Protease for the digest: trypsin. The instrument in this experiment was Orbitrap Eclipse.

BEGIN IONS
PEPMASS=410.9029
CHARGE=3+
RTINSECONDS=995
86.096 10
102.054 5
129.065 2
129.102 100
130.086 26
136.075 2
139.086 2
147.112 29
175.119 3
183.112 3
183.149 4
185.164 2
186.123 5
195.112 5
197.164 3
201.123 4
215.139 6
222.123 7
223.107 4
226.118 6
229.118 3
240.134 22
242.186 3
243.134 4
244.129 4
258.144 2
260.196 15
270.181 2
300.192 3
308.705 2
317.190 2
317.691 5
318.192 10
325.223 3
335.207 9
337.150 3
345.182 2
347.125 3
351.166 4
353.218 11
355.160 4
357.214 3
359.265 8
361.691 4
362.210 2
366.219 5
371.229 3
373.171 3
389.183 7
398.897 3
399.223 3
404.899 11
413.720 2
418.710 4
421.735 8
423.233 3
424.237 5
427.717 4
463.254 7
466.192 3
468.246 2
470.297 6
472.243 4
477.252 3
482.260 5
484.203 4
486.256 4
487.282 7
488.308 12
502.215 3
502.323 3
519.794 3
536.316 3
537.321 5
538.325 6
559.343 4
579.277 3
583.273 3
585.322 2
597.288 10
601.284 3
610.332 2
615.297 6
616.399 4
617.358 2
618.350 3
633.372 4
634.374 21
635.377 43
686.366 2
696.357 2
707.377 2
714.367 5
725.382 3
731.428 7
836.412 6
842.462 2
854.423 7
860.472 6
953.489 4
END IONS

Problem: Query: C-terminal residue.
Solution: K, that is, lysine.

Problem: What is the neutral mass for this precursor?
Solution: In daltons, 1229.687, from (m/z − 1.00728) × 3.

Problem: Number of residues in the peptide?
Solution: Residue count: 10.

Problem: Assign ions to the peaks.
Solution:
m/z 147.112: y1
m/z 260.196: y2
m/z 359.265: y3
m/z 488.308: y4
m/z 616.399: y5
m/z 308.705: y5^2+
m/z 731.428: y6
m/z 366.219: y6^2+
m/z 860.472: y7
m/z 487.282: y8^2+
m/z 258.144: b2
m/z 371.229: b3
m/z 615.297: b5
m/z 486.256: b8^2+
m/z 129.102: y1-H2O
m/z 130.086: y1-NH3
m/z 242.186: y2-H2O
m/z 470.297: y4-H2O
m/z 300.192: y5-NH3^2+
m/z 357.214: y6-H2O^2+
m/z 842.462: y7-H2O
m/z 421.735: y7-H2O^2+
m/z 240.134: b2-H2O
m/z 353.218: b3-H2O
m/z 482.260: b4-H2O
m/z 597.288: b5-H2O
m/z 725.382: b6-H2O
m/z 854.423: b7-H2O
m/z 427.717: b7-H2O^2+
m/z 953.489: b8-H2O
m/z 477.252: b8-H2O^2+
m/z 102.054: a1
m/z 404.899: precursor-H2O^3+
m/z 355.160: EDK-H2O internal
m/z 373.171: EDK internal
m/z 472.243: DKEV internal
m/z 502.215: EDKE internal
m/z 86.096: imm L/I

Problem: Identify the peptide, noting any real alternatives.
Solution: {"EKLEDKEVLK": "99%"}

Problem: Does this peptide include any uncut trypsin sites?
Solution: No cut occurred after K2 and K6, so the count is 2.